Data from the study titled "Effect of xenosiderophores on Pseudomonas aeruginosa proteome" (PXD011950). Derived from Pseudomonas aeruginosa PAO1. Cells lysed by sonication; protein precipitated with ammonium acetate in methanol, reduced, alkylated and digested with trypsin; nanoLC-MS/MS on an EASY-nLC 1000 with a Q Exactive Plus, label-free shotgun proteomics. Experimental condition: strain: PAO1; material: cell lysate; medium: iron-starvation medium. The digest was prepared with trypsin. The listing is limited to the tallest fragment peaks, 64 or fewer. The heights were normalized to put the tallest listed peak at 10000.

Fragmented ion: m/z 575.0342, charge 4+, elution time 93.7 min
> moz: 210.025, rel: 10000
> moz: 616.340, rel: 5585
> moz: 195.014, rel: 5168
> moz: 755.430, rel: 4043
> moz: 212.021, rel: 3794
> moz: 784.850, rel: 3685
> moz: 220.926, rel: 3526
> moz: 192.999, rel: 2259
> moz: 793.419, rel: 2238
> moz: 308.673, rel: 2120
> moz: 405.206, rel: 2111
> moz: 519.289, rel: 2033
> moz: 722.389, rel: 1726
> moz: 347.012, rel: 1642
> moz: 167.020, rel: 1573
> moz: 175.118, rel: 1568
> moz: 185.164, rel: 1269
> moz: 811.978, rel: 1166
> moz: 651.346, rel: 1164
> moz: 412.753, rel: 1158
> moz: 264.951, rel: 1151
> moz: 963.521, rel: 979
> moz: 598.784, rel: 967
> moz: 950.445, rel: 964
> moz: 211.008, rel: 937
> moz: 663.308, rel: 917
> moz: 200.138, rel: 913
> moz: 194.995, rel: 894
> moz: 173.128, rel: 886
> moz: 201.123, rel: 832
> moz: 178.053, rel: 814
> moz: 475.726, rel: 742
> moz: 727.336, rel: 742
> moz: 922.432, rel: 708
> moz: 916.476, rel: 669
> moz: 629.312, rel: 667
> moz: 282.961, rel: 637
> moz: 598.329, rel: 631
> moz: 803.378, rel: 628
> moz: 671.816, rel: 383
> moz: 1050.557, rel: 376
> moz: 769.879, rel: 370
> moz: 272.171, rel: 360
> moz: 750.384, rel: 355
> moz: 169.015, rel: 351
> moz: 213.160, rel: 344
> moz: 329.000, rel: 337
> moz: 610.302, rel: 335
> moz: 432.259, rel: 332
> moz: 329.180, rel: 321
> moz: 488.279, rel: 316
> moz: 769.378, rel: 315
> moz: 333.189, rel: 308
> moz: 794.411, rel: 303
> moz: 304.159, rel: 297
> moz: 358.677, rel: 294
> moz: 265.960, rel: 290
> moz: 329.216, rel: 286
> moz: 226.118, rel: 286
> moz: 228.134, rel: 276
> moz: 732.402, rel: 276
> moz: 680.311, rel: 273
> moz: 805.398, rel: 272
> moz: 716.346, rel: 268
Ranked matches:
- VVEHREPSFDEQDLPSVSAR (confidence 0.99)
Mods: none; Calculated mass: 2296.1084 Da; Intensity explained: 26%; Backbone bonds with an ion: 10 of 19; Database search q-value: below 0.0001; Protein: Cell division protein ZipA (zipA, Q9I3I5); Protein positions: 62-81; Species: Pseudomonas aeruginosa
Peaks accounted for: y1 +R at 175.118; y3 +SA at 333.189; y4 +V at 432.259; y5 +S at 519.289; y6 +P at 616.340; y6^2 at 308.673; b6 at 750.384; b10^2 at 598.784; b11^2 +E at 663.308; b12^2 +Q at 727.336; b13^2 +D at 784.850; y6-H2O at 598.329; a6 at 722.389
Probably co-isolated: VSGLAAYIAER (2+), giving y2 at 304.159; y4 at 488.279; y5 at 651.346; y7 at 793.419; y9 at 963.521; y10 at 1050.557